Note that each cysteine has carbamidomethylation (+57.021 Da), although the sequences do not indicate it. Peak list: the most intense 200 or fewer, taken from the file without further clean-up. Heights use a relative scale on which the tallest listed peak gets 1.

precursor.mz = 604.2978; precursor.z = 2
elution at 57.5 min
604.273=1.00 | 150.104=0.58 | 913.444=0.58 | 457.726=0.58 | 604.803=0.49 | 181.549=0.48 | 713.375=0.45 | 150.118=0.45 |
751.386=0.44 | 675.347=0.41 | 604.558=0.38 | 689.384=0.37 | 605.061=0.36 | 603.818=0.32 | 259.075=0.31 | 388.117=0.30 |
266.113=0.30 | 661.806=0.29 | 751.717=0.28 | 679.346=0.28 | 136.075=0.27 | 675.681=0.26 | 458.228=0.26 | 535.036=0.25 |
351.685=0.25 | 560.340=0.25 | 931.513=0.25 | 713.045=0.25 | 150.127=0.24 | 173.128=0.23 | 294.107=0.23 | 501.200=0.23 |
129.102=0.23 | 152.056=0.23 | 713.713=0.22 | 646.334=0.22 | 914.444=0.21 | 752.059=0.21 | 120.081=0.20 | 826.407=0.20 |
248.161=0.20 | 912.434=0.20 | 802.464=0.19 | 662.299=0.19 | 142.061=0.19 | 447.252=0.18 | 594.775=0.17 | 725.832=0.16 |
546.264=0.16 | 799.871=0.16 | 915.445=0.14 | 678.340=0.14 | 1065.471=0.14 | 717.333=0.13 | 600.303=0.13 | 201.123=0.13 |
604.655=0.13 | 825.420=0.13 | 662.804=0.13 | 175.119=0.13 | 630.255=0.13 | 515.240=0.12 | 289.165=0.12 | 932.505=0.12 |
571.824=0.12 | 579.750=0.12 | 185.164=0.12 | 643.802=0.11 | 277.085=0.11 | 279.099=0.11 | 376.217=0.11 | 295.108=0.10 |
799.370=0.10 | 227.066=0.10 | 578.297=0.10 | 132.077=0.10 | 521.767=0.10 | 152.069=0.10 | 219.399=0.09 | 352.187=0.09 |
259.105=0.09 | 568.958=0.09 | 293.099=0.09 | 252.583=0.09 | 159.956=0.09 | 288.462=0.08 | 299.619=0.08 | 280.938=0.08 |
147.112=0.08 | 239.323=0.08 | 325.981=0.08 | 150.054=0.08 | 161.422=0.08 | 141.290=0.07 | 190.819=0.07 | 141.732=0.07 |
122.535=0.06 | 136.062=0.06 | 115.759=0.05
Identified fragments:
147.11  y1
248.16  y2
376.22  y3
447.25  y4
560.34  y5
689.38  y6
802.46  y7
931.51  y8
277.09  b2
129.10  y1-H2O
259.08  b2-H2O
388.12  b3-H2O
501.20  b4-H2O
630.26  b5-H2O
Call: EM[Oxidation]ELELAQTK
Estimated confidence: confident, 99%
Modified residues: oxidation on M2 | Elemental formula: C50H86N12O20S | Calculated monoisotopic mass: 1206.5802 Da | Error: +0.7 ppm | Bond coverage: 8 of 9 | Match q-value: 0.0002 | Order not fixed by the main ion series: E1-M2

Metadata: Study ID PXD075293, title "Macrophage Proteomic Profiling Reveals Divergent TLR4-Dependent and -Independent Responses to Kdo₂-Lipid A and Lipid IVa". The sample derives from Mus musculus. Sample details: strain: immortalized bone-marrow-derived macrophages (iBMDM); material: cells; genotype: wild type; treatment: Pam3CSK4 priming then transfected Kdo2-lipid A (double stimulation); time: 6 h priming then 24 h transfection. The proteins underwent trypsin digestion. MS/MS on LTQ Orbitrap Elite, fragmentation by HCD.